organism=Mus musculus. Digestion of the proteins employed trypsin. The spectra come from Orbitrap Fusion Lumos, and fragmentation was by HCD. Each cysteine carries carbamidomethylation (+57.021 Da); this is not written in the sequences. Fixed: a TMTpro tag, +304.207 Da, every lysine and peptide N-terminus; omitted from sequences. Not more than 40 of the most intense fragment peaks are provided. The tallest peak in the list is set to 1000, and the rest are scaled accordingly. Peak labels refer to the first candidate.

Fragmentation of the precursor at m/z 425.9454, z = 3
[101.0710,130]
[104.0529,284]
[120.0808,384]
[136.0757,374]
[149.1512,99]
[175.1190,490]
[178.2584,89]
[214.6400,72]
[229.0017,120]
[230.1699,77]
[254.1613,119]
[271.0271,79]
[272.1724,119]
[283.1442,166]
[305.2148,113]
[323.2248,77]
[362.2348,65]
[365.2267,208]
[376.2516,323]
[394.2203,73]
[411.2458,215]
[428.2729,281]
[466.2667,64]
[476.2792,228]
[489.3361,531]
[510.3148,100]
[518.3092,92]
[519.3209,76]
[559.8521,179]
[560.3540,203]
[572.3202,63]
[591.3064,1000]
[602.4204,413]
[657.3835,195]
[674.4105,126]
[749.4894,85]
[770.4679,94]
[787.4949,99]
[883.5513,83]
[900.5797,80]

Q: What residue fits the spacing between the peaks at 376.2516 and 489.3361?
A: The residue matching the gap of 113.0845 is leucine or isoleucine (L/I), residue mass 113.0841.

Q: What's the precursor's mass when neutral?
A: With 1.00728 as the proton mass, (m/z − 1.00728) × 3 = 1274.814 Da.

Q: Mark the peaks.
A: y1 +R = 175.1190, y3 +PR = 428.2729, y3++ = 214.6400, y5 +FV = 674.4105, y6 +L = 787.4949, y7 +L = 900.5797, b1 +A = 376.2516, b2 +L = 489.3361, b3 +L = 602.4204, b4 +F = 749.4894, y3-NH3 = 411.2458, y4-NH3 = 510.3148, y5-NH3 = 657.3835, y6-NH3 = 770.4679, y7-NH3 = 883.5513, int PR = 254.1613, F immonium = 120.0808, tag ion = 305.2148

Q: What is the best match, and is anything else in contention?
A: ALLFVPRR
Confidence: 99%
Competing matches: -

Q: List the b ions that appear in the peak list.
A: b1, b2, b3 and b4.

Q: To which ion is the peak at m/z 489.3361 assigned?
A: For m/z 489.3361, the assignment is b2: the first 2 residues (AL), charge 1+.

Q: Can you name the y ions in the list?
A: y1, y3, y5, y6 and y7.

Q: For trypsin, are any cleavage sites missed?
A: 1 in total, after R7.